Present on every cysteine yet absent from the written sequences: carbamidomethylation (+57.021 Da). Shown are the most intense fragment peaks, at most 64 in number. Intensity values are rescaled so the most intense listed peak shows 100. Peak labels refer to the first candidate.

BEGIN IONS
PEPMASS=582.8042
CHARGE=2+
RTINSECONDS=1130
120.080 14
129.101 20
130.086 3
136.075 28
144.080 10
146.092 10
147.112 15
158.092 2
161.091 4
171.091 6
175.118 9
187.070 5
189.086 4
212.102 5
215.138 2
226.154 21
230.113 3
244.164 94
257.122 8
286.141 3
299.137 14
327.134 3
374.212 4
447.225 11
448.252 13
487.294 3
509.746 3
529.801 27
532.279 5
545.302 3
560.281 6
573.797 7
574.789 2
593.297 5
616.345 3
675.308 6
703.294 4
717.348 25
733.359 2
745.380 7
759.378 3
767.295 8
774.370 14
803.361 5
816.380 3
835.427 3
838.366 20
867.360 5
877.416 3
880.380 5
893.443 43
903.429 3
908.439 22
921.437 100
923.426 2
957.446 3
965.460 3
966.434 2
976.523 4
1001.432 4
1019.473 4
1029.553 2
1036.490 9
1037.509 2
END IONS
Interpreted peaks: 147.112 -> y1; 244.164 -> y2; 448.252 -> y4; 976.523 -> y9; 532.279 -> y10++; 189.086 -> b2; 545.302 -> b5; 717.348 -> b7; 774.370 -> b8; 921.437 -> b9; 509.746 -> b10++; 129.101 -> y1-H2O; 130.086 -> y1-NH3; 226.154 -> y2-H2O; 759.378 -> y7-NH3; 903.429 -> b9-H2O; 161.091 -> a2; 893.443 -> a9; 573.797 -> parent-H2O++; 120.080 -> immonium F
Possible identities:
1. TSSLRGDGFPK [0.99]
Mods: none | Mass error: +0.3 ppm | Explained intensity: 57% | Cleavages seen: 7 of 10 | Organism: Caenorhabditis elegans | Precursor neutral mass: 1163.594 Da | Order taken from the database: S3-R5, G6-D7

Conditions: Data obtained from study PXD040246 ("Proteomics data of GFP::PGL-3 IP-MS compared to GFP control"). The sample was sourced from Caenorhabditis elegans. Sample conditions: material: embryos; treatment: heat stress (26 °C); extract: GFP-Trap immunoprecipitation. Digestion of the proteins employed trypsin. Recorded with HCD fragmentation (instrument: Orbitrap Exploris 480).